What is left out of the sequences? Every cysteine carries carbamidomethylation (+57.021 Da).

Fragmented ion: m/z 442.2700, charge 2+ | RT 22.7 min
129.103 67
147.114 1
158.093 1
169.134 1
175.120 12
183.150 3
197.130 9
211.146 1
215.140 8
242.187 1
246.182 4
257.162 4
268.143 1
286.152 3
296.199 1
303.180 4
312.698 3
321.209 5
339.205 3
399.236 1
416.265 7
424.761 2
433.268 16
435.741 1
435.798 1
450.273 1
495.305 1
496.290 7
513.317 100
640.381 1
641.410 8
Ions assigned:
175.120,y1 +R
303.180,y2 +Q
416.265,y3 +L
513.317,y4 +P
257.162,y4++
641.410,y5 +K
321.209,y5++
158.093,y1-NH3
286.152,y2-NH3
399.236,y3-NH3
495.305,y4-H2O
496.290,y4-NH3
312.698,y5-NH3++
450.273,b4-H2O
215.140,a2
433.268,prec-H2O++
183.150,int. PL-CO
211.146,int. PL
242.187,int. LK
339.205,int. PLQ
Candidates:
1. ELKPLQR - 90%
Modifications: none | Matched intensity: 68% | Bonds covered: 5 of 6 | Measured neutral mass: 882.525 Da

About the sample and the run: The sample analysed here came from Homo sapiens. Enzyme used for proteolysis: trypsin. Fragmented using HCD.